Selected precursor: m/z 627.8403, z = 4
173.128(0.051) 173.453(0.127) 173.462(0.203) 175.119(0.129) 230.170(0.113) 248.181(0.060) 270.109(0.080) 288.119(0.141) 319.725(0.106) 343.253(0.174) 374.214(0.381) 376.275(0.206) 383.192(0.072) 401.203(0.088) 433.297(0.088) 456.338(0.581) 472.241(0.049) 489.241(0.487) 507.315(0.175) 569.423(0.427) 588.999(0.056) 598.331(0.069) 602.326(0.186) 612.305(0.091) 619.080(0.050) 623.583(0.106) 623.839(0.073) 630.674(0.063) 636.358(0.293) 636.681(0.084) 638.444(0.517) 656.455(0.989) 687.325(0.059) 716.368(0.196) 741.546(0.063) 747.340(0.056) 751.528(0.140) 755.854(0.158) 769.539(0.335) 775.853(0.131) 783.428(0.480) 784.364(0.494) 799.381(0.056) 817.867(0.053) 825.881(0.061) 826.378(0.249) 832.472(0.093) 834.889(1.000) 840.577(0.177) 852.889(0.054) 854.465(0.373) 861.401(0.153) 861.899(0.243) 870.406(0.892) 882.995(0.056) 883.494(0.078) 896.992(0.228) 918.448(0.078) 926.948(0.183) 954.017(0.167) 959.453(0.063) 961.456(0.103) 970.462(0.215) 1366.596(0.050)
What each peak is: y1 (175.119), cleaved tag (230.170), b1 (343.253), y3 (374.214), b2 (456.338), y4 (489.241), b3 (569.423), b15^3 (598.331), y5 (602.326), precursor-NH3^4 (623.583), precursor-NH3^4 isotope (623.839), b4-H2O (638.444), b4 (656.455), y12^2 (687.325), y6 (716.368), a5 (741.546), y13-NH3^2 (747.340), b5-H2O (751.528), y13^2 (755.854), b5 (769.539), y14-NH3^2 (775.853), y14^2 (784.364), y15-H2O^2 (825.881), y15-NH3^2 (826.378), b14^2 (832.472), y15^2 (834.889), b6 (840.577), y16-H2O^2 (861.401), y16-NH3^2 (861.899), y16^2 (870.406), b15^2 (896.992), y17^2 (926.948), b16^2 (954.017), y9 (959.453), y18-H2O^2 (961.456), y18^2 (970.462)
Assignment: [TMT6plex]-ILISLATGHREEGGENLDQAR
Estimated confidence: almost certain, 99%
Mods: a TMT 6/10/11-plex tag on the N-terminus; Chemical formula: C103[13C]4H179N32[15N]O36; Calculated monoisotopic mass: 2507.3295 Da; Precursor mass error: +1.0 ppm; Bond coverage: 16 of 20; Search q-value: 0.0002; From protein: Annexin A6 (ANXA6, P08133); Precursor neutral mass: 2507.332 Da; Residues the ladder does not order: R10-E12, Q19-A20

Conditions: Sample source (organism): Homo sapiens. Sample details: material: sperm from semen; clinical group: normal. Enzyme used for proteolysis: trypsin. Instrument used: Orbitrap Fusion. Fragmentation used: HCD.